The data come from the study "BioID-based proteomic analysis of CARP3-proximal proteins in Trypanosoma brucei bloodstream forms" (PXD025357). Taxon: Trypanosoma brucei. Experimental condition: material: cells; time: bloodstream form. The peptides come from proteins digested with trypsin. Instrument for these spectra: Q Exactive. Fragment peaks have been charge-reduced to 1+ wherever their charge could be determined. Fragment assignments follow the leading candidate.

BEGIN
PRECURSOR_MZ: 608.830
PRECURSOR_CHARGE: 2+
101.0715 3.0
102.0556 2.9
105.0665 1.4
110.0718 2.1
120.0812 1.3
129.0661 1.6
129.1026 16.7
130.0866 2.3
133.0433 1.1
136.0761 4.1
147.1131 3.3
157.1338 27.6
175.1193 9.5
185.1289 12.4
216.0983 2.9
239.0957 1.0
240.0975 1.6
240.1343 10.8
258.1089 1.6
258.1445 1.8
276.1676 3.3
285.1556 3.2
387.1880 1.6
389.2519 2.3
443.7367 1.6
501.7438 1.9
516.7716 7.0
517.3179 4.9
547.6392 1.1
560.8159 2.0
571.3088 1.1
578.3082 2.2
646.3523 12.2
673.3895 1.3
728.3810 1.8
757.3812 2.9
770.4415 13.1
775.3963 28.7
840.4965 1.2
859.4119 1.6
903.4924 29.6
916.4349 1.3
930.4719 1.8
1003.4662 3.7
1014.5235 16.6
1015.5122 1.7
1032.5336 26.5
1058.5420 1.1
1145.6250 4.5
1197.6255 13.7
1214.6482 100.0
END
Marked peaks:
y1 +R: 175.12
y2 +T: 276.17
y3 +L: 389.25
y5 +EQ: 646.35
y6 +E: 775.40
y7 +K: 903.49
y8 +E: 1032.53
y8^2+: 516.77
y9 +I: 1145.63
b2 +AI: 185.13
b5 +EKE: 571.31
y6-H2O: 757.38
y7-NH3^2+: 443.74
y8-H2O: 1014.52
y8-NH3: 1015.51
a2: 157.13
int EQ-H2O: 240.10
int EK-H2O: 240.13
int EQ: 258.11
int EK: 258.14
int EKE: 387.19
immonium Q: 101.07
immonium E: 102.06
Leading candidate: AIEKEEQLTR (0.99)
Modifications: none
Share of listed intensity explained: 52%
Cleavages seen: 8 of 9
Neutral mass: 1215.645 Da